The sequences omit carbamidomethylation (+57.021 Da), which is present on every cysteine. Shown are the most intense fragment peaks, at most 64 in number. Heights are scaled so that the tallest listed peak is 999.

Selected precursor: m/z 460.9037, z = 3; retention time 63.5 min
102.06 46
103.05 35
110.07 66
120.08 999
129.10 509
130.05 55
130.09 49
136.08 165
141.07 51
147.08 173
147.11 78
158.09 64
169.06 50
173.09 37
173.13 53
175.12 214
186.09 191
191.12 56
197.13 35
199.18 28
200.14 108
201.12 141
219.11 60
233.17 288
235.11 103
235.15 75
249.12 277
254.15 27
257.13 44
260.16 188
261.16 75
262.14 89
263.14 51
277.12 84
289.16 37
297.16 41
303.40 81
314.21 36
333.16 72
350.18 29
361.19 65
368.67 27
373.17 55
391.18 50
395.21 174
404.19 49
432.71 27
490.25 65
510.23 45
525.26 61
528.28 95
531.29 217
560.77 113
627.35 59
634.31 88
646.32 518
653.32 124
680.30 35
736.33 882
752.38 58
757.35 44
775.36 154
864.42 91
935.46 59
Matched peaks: 175.12: y_1; 395.21: y_3; 510.23: y_4; 736.33: y_6; 368.67: y_6 2+; 864.42: y_7; 432.71: y_7 2+; 935.46: y_8; 525.26: y_9 2+; 560.77: y_10 2+; 634.31: y_11 2+; 261.16: b_2; 158.09: y_1-NH3; 233.17: a_2; 186.09: int(AN); 191.12: int(FA-CO); 200.14: int(AK); 219.11: int(FA); 257.13: int(ANA); 333.16: int(FAN); 404.19: int(FANA); 102.06: imm(E); 120.08: imm(F); 136.08: imm(Y)
Match: IFANAKPEDGYR [99%]
Modifications: none
Molecular formula: C62H93N17O19
Calculated mass: 1379.6834 Da
Error: +4.3 ppm
Matched intensity: 50%
Cleavage: one end was not made by the enzyme
Order not fixed by the main ion series: P7-E8, G10-Y11

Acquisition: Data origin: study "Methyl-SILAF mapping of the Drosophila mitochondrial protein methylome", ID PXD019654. The material is from Drosophila melanogaster. Protease used: trypsin. Peptide fragmentation: HCD.